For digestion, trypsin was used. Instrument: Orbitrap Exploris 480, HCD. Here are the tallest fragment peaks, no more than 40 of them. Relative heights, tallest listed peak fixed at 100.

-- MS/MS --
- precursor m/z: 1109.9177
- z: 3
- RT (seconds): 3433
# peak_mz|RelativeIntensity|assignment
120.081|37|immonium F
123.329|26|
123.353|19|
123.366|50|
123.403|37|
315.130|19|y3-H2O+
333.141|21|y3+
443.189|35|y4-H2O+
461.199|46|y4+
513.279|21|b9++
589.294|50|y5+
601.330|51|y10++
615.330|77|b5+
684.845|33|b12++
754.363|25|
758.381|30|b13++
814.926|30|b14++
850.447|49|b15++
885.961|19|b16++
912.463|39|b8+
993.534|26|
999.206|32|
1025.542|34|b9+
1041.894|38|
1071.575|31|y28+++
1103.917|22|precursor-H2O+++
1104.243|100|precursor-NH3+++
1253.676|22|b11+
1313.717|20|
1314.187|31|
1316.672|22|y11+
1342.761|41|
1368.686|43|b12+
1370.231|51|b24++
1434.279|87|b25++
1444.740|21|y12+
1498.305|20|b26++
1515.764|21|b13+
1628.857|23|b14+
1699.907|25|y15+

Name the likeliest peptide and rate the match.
{"DRIMVPAEILDDFIAALQDIRETLKQQGE": "high"}